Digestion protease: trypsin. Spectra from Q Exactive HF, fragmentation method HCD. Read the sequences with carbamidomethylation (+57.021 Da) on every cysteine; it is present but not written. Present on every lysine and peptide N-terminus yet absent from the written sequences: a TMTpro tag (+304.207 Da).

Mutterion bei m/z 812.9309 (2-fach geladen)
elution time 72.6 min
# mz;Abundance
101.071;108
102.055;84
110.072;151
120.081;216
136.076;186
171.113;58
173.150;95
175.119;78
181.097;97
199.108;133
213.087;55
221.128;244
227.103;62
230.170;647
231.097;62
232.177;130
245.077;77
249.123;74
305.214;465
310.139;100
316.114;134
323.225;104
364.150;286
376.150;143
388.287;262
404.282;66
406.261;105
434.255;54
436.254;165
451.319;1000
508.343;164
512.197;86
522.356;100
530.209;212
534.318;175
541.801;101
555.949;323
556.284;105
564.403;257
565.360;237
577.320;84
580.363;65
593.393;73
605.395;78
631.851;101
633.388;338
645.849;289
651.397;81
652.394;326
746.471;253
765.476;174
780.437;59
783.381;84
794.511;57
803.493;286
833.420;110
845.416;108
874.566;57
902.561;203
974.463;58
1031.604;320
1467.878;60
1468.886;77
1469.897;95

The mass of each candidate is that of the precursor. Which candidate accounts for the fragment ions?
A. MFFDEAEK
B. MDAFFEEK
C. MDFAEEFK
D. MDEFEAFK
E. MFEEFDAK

A, i.e. MFFDEAEK.

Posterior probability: 0.99
Peak labels: 451.319 y1; 580.363 y2; 651.397 y3; 780.437 y4; 436.254 b1; 845.416 b4; 974.463 b5; 633.388 y3-H2O; 102.055 imm. E; 120.081 imm. F; 305.214 intact tag